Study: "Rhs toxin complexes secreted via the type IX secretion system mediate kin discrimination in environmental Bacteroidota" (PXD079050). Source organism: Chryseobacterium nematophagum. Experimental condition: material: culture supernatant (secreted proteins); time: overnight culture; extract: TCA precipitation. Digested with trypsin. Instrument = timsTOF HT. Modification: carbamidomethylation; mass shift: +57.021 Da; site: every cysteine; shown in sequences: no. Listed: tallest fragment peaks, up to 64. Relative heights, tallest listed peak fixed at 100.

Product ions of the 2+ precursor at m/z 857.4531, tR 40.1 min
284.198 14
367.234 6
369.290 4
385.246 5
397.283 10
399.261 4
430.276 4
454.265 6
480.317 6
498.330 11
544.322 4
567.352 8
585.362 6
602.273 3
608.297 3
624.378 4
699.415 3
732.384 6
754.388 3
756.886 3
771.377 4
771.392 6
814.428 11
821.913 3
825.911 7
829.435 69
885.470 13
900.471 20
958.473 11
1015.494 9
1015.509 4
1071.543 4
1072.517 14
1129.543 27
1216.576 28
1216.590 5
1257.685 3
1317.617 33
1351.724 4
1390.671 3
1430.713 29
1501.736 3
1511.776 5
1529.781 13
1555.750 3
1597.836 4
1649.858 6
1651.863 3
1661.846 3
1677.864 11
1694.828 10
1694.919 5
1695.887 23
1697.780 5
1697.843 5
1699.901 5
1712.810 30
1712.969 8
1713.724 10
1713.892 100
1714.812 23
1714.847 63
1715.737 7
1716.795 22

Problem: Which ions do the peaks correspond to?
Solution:
m/z 430.276: y4
m/z 544.322: y5
m/z 732.384: y7
m/z 829.435: y8
m/z 900.471: y9
m/z 1015.494: y10
m/z 1072.517: y11
m/z 1129.543: y12
m/z 1216.576: y13
m/z 1317.617: y14
m/z 1430.713: y15
m/z 1529.781: y16
m/z 284.198: b3
m/z 397.283: b4
m/z 498.330: b5
m/z 585.362: b6
m/z 699.415: b8
m/z 814.428: b9
m/z 885.470: b10
m/z 1511.776: y16-18
m/z 756.886: y16-17^2+
m/z 480.317: b5-18
m/z 567.352: b6-18
m/z 624.378: b7-18
m/z 369.290: a4
m/z 1713.892: p
m/z 385.246: AVLT internal

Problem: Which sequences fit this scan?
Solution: IAVLTSGGDAPGMNAALR [99%]